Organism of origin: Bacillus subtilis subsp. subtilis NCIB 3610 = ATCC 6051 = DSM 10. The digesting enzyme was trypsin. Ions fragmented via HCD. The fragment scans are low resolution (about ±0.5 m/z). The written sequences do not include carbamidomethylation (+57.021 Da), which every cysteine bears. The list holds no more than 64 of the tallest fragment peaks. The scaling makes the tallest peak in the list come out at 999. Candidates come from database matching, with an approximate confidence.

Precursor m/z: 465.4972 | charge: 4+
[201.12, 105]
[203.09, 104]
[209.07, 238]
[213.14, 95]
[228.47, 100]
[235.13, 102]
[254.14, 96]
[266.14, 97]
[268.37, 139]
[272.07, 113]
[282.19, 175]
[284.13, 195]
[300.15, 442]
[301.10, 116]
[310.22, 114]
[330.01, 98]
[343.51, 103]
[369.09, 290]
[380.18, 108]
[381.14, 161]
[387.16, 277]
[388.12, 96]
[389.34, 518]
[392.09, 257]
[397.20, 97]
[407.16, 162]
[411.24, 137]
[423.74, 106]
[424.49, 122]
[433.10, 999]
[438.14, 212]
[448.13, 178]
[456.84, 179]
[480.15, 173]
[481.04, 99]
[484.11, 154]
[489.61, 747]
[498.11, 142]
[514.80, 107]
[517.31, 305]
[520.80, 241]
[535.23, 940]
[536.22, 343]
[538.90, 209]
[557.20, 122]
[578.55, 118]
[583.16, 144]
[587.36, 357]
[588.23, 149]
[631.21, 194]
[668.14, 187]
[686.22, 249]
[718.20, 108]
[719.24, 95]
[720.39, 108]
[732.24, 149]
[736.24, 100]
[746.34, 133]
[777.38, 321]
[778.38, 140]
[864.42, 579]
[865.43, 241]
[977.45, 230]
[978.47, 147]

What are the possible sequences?
AVEPSDSPVLSGGKPGPHK
Confidence: near certain, 99%

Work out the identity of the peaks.
y2 284.13; y3 381.14; y4 438.14; y5 535.23; y7 720.39; y8 777.38; y8^2+ 389.34; y9 864.42; y10 977.45; y11^2+ 538.90; y12^2+ 587.36; b3 300.15; b4 397.20; b5 484.11; b7 686.22; b10^2+ 498.11; y2-H2O 266.14; y5-H2O 517.31; a3 272.07; y5 M+1 536.22; y8 M+1 778.38; y9 M+1 865.43; y10 M+1 978.47

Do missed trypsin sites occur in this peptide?
Zero.

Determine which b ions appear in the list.
b3, b4, b5, b7 and b10.

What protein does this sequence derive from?
Cysteine synthase (cysK, P37887), residues 202 to 220.

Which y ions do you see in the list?
y2, y3, y4, y5, y7, y8, y9, y10, y11 and y12.